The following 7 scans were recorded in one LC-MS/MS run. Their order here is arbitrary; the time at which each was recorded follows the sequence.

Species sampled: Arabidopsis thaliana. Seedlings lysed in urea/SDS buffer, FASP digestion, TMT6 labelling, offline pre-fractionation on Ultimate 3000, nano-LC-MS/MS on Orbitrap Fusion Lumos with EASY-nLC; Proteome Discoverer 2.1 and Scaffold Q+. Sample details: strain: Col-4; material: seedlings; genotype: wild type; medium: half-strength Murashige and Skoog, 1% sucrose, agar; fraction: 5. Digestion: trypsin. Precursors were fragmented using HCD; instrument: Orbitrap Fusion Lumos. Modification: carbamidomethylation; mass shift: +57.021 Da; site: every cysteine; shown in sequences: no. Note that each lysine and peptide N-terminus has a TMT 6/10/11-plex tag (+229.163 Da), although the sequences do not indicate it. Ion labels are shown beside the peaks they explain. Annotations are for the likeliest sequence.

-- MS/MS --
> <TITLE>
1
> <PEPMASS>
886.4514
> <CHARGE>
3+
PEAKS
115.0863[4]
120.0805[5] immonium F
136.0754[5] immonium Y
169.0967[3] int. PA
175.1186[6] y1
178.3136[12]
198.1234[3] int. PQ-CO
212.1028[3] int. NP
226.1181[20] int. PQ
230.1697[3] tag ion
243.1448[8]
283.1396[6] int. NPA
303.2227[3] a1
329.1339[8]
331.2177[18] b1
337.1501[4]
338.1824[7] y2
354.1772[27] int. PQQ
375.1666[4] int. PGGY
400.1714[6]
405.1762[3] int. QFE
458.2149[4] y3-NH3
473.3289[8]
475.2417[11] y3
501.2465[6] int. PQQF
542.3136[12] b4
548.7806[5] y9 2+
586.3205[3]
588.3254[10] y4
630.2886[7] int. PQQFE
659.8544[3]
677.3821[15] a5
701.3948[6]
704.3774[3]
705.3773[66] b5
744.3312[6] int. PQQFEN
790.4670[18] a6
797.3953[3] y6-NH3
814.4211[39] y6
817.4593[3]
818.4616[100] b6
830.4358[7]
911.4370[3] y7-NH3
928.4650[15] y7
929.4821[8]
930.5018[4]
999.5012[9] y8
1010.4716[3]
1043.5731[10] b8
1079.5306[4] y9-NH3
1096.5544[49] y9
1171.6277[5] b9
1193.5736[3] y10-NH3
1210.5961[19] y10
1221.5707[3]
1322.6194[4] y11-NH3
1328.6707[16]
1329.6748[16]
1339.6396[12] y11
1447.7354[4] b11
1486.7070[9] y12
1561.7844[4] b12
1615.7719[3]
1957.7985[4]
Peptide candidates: {"TPGGYIPQQFENPANPEIHYR": "firm"}
Elution time: 75.0 minutes

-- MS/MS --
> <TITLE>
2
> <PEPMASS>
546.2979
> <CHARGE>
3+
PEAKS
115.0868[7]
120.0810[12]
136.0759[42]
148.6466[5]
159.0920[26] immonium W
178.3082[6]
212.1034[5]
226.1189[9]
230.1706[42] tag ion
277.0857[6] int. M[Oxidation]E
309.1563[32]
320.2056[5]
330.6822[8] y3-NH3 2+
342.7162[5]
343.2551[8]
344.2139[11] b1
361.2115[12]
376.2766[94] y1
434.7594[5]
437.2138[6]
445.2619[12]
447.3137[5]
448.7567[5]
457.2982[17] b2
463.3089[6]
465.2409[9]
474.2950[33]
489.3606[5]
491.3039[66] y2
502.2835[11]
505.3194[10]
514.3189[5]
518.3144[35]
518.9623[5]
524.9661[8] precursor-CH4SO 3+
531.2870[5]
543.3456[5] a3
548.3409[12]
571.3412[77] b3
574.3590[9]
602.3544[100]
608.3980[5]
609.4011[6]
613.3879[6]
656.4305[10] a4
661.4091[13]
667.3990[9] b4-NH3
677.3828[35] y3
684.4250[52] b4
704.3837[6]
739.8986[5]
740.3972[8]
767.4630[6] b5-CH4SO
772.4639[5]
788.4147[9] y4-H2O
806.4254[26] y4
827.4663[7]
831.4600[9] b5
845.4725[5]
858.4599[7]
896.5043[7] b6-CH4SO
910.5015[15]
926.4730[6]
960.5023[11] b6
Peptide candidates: {"NLNLM[Oxidation]EWDK": "firm"}
Elution time: 79.5 minutes

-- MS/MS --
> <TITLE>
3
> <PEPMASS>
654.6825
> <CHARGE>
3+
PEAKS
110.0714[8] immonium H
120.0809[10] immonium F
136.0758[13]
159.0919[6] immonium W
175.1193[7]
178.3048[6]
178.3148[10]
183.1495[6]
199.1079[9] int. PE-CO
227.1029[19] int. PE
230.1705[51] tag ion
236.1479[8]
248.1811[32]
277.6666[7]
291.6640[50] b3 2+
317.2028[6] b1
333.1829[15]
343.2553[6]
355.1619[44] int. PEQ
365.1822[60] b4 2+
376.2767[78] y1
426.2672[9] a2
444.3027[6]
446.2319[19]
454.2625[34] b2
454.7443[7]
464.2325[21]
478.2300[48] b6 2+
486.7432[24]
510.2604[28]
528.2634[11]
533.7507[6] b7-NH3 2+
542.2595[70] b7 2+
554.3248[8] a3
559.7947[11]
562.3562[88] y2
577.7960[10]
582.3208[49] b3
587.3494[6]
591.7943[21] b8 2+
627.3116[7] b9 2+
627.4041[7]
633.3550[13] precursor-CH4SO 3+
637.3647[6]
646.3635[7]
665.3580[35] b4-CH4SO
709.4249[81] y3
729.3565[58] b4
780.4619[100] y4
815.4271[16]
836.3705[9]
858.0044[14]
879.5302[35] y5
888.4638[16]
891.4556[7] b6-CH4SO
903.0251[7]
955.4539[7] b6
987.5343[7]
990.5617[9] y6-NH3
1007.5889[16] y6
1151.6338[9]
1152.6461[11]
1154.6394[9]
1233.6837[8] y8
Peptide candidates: {"SHQM[Oxidation]PEQVAFWK": "firm"}
Elution time: 62.6 minutes

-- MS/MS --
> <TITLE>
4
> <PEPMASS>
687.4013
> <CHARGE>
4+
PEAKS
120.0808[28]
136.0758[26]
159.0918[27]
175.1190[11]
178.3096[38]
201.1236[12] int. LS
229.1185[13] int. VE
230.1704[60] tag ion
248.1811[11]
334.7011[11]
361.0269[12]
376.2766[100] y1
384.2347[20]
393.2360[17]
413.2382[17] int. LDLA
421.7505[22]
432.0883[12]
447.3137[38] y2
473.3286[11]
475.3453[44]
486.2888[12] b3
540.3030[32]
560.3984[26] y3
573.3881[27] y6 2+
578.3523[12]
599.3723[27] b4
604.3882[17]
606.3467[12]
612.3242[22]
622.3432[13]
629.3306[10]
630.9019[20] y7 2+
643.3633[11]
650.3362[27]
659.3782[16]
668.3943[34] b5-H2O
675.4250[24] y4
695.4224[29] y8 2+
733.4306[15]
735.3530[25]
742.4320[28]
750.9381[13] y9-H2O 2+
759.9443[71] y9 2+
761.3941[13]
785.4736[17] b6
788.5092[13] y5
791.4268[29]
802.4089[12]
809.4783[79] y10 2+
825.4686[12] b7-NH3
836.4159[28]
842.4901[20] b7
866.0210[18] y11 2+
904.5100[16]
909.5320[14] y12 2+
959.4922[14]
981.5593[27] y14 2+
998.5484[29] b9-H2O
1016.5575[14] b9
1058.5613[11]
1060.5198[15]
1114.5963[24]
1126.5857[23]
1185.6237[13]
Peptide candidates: {"AQGLSVGSSLVEEDKLDLAK": "firm"}
Elution time: 93.3 minutes

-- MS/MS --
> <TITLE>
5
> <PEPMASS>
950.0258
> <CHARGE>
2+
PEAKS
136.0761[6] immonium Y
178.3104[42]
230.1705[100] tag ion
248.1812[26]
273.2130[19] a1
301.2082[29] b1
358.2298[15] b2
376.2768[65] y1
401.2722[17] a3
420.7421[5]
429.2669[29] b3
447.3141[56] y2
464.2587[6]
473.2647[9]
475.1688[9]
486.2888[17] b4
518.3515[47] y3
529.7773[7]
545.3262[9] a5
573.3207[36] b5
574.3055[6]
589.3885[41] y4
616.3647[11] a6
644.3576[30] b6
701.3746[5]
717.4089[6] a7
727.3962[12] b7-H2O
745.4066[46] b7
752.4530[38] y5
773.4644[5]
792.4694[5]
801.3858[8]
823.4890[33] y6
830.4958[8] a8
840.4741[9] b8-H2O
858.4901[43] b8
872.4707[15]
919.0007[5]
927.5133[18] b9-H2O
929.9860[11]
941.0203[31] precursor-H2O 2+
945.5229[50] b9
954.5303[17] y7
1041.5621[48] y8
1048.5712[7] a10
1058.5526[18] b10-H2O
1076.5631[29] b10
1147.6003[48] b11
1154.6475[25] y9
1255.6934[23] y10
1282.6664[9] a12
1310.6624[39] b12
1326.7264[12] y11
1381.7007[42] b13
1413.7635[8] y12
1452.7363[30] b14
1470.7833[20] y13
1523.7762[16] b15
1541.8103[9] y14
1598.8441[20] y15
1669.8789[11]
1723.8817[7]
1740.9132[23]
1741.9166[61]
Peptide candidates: {"AGAGSATLSMAYAAAK": "firm"}
Elution time: 72.8 minutes

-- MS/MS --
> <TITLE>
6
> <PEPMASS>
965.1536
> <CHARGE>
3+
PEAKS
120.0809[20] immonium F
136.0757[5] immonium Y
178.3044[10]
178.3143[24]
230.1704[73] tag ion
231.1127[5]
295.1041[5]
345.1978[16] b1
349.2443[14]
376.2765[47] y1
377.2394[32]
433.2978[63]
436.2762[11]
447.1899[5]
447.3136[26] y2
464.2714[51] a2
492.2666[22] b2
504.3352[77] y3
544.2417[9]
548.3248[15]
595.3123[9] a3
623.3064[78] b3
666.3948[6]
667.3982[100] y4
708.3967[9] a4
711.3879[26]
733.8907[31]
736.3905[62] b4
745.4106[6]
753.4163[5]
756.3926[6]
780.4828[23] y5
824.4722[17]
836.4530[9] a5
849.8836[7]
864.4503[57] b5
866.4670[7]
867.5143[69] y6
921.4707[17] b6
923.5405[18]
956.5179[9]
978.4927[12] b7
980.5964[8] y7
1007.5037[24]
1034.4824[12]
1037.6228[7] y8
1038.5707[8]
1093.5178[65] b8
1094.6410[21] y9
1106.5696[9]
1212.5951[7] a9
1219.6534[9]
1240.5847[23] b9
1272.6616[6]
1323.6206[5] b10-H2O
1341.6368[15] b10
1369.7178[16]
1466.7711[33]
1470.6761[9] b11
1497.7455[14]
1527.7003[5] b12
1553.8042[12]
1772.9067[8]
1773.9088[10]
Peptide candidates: {"DFMIQGGDFTEGNGTGGISIYGAK": "firm"}
Elution time: 95.3 minutes

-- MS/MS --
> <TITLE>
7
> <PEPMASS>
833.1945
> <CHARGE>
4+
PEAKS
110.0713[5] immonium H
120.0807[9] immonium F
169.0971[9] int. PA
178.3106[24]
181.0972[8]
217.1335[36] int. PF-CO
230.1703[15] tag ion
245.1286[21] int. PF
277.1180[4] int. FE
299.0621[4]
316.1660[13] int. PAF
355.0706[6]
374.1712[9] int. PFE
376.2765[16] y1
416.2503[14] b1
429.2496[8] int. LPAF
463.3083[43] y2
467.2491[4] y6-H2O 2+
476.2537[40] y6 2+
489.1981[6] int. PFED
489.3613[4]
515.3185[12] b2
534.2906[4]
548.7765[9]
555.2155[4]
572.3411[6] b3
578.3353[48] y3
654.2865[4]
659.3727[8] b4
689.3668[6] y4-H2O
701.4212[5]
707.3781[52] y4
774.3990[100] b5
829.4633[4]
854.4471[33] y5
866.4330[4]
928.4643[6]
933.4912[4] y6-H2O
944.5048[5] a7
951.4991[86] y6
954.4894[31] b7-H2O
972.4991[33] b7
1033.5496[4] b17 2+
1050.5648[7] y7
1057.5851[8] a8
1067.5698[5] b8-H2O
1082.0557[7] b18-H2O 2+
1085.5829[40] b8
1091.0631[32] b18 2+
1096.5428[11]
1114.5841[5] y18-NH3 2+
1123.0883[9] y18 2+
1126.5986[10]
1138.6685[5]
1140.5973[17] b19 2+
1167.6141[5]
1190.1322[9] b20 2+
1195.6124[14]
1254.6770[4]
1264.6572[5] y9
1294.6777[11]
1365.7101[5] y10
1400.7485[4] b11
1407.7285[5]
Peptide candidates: {"WVGSDPTLPAFLLNSHTDVVPFEDSK": "firm"}
Elution time: 105.6 minutes